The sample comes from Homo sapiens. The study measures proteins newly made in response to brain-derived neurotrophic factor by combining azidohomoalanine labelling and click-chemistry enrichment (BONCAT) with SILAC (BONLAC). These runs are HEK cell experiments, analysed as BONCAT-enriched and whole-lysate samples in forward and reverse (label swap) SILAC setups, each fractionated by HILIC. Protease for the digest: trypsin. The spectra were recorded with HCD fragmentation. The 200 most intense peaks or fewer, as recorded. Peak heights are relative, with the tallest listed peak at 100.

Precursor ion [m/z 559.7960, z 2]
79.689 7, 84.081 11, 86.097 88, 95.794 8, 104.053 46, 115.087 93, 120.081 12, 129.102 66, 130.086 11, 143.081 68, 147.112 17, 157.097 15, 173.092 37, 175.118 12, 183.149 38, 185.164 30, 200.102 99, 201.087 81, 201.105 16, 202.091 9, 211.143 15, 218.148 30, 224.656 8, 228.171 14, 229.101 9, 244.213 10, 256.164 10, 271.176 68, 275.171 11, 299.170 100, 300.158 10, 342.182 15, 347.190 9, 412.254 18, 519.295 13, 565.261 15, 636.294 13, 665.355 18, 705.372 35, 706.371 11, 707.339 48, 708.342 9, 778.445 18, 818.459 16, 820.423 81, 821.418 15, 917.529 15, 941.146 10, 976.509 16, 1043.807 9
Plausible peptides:
* [Carbamyl]-VGVLAASMEAK: very strong
Chemical formula: C47H83N13O16S
Precursor mass error: -2.4 ppm
Cleavages seen: 9 of 10
Observed mass: 1117.577 Da
Peaks accounted for: {"84.081": "K-NH3 immonium", "86.097": "L/I immonium", "104.053": "M immonium", "115.087": "a1+", "129.102": "y1-H2O+", "130.086": "y1-NH3+", "143.081": "b1+", "147.112": "y1+", "157.097": "internal-GV", "173.092": "internal-EA-CO", "200.102": "b2+", "201.087": "internal-EA", "201.105": "b2+ M+1", "202.091": "internal-EA M+1", "218.148": "y2+", "256.164": "internal-LAA", "271.176": "a3+", "299.170": "b3+", "347.190": "y3+", "412.254": "b4+", "565.261": "y5+", "636.294": "y6+", "707.339": "y7+", "708.342": "y7+ M+1", "820.423": "y8+", "976.509": "y10+"}